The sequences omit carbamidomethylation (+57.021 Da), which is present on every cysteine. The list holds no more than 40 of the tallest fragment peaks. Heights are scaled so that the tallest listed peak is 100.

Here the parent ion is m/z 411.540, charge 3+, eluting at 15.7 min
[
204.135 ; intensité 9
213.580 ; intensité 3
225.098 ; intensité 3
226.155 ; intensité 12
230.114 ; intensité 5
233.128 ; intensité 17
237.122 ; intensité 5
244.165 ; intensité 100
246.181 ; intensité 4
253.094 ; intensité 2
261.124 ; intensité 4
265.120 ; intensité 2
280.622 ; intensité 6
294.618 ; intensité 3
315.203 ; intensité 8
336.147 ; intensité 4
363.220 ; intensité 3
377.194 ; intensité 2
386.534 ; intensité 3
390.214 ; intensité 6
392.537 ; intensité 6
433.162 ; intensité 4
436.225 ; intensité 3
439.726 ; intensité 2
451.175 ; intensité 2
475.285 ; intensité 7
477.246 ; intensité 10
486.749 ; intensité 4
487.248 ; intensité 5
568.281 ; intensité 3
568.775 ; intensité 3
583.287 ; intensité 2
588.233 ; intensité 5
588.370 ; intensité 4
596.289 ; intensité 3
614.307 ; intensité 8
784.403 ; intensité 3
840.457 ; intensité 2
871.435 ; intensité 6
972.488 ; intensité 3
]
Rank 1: PYTSK[Acetyl]HSWGK
Reliability: high, 99%
Mods: acetylation on K5
Molecular formula: C57H81N15O16
Cleavages seen: 7 of 9
Species: Homo sapiens
Residues whose order the peaks leave open: S4-K5, G9-K10
Peak assignments:
[
204.135 ; intensité 9 <y2>
213.580 ; intensité 3 <unassigned>
225.098 ; intensité 3 <unassigned>
226.155 ; intensité 12 <unassigned>
230.114 ; intensité 5 <unassigned>
233.128 ; intensité 17 <a2>
237.122 ; intensité 5 <unassigned>
244.165 ; intensité 100 <unassigned>
246.181 ; intensité 4 <unassigned>
253.094 ; intensité 2 <unassigned>
261.124 ; intensité 4 <b2>
265.120 ; intensité 2 <unassigned>
280.622 ; intensité 6 <unassigned>
294.618 ; intensité 3 <unassigned>
315.203 ; intensité 8 <unassigned>
336.147 ; intensité 4 <unassigned>
363.220 ; intensité 3 <unassigned>
377.194 ; intensité 2 <unassigned>
386.534 ; intensité 3 <unassigned>
390.214 ; intensité 6 <y3>
392.537 ; intensité 6 <unassigned>
433.162 ; intensité 4 <unassigned>
436.225 ; intensité 3 <y7++>
439.726 ; intensité 2 <unassigned>
451.175 ; intensité 2 <unassigned>
475.285 ; intensité 7 <unassigned>
477.246 ; intensité 10 <y4>
486.749 ; intensité 4 <y8++>
487.248 ; intensité 5 <y8++ M+1>
568.281 ; intensité 3 <y9++>
568.775 ; intensité 3 <unassigned>
583.287 ; intensité 2 <unassigned>
588.233 ; intensité 5 <unassigned>
588.370 ; intensité 4 <unassigned>
596.289 ; intensité 3 <y5-H2O>
614.307 ; intensité 8 <y5>
784.403 ; intensité 3 <unassigned>
840.457 ; intensité 2 <unassigned>
871.435 ; intensité 6 <unassigned>
972.488 ; intensité 3 <y8>
]

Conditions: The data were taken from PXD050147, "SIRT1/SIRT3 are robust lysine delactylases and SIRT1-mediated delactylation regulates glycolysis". The sample material stems from Homo sapiens. Sample conditions: strain: HepG2; material: cells; health: hepatoblastoma; genotype: wild type; extract: lysine acetylation peptide enrichment (pan anti-Kac). Enzyme used for proteolysis: trypsin. These are HCD spectra acquired on Q Exactive HF.